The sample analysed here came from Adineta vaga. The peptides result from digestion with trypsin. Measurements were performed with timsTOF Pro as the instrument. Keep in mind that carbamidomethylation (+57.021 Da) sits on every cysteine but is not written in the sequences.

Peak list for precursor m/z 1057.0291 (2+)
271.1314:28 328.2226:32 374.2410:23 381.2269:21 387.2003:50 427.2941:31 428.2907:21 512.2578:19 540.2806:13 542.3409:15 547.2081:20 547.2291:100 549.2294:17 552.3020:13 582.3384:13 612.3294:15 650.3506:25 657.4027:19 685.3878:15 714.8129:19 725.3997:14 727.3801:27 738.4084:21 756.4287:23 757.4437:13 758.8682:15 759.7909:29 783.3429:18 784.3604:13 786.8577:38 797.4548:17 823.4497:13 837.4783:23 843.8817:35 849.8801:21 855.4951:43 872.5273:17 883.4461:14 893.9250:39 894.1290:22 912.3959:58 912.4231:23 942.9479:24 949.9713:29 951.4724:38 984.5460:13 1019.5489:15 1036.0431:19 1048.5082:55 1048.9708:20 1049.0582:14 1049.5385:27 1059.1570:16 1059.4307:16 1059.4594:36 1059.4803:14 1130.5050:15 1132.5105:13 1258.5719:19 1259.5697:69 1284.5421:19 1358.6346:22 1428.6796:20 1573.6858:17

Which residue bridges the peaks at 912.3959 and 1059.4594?
Gap of 147.0635 observed, consistent with residue mass 147.0684 for phenylalanine (F).

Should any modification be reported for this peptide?
The answer is no.

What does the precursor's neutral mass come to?
M = (m/z − 1.00728) × 2 = 2112.044 Da.

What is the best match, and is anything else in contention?
TILVNGSAVQAFEHVCPDR
Match confidence: secure, 99%

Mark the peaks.
328.2226 -> b3, 387.2003 -> y3, 427.2941 -> b4, 547.2291 -> y4, 685.3878 -> b7, 738.4084 -> b8-H2O, 756.4287 -> b8, 783.3429 -> y6, 786.8577 -> y14^2, 837.4783 -> b9-H2O, 843.8817 -> y15^2, 855.4951 -> b9, 912.3959 -> y7, 949.9713 -> y17^2, 1048.5082 -> precursor-NH3^2, 1059.4594 -> y8, 1130.5050 -> y9, 1258.5719 -> y10, 1428.6796 -> y12

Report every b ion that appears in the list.
b3, b4, b7, b8 and b9.